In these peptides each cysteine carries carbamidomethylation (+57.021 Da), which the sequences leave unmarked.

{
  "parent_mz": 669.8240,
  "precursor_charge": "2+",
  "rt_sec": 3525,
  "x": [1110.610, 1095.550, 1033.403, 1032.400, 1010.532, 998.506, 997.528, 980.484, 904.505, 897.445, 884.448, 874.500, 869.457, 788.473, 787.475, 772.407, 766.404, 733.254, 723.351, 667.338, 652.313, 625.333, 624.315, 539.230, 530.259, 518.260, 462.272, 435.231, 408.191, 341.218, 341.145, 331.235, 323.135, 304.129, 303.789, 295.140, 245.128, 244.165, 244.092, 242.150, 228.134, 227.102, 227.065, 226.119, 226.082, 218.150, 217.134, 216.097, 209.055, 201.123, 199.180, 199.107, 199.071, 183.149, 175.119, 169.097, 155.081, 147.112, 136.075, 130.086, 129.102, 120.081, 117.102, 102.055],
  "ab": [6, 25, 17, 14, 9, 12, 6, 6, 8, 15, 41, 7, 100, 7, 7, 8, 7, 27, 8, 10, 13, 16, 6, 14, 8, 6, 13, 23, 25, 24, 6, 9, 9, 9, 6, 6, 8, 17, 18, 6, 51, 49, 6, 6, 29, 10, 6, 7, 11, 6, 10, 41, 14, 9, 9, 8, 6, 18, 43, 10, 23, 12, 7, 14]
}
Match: ENPEPFYMLAK
Reliability: 99%
Alternative assignments: n/a
Molecular formula: C62H91N13O18S
Calculated mass: 1337.6326 Da
Precursor mass error: +0.7 ppm
Matched intensity: 59%
Cleavages seen: 9 of 10
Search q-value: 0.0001
Protein match: NAD-dependent protein deacetylase sirtuin-2-like (LOC116305658, A0A6P8J0R2)
Protein positions: 124-134
Stretches of unproven order: E1-N2
Annotated peaks: y1 147.11 | y2 218.15 | y3 331.24 | y4 462.27 | y5 625.33 | y6 772.41 | y7 869.46 | y7^2 435.23 | y8 998.51 | y9 1095.55 | b2 244.09 | b3 341.15 | y1-18 129.10 | y1-17 130.09 | y2-17 201.12 | y8-18 980.48 | b2-18 226.08 | b2-17 227.07 | b3-18 323.14 | a1 102.06 | a2 216.10 | int PE-28 199.11 | int PF-28 217.13 | int PE 227.10 | int PF 245.13 | int PFY 408.19 | int PFYM 539.23 | int PFYML 652.31 | int PFYMLA 723.35 | immonium F 120.08 | immonium Y 136.08

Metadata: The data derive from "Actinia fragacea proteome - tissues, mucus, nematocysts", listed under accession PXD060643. Taxon: Actinia fragacea. SDT lysis with sonication (tissues homogenised), FASP with trypsin digestion, C18 desalting; nano-LC-MS/MS on PepMap C18 column, Q Exactive HF, positive mode, data-dependent top-15 acquisition. Digestion: trypsin. The mass spectrometer was Q Exactive HF.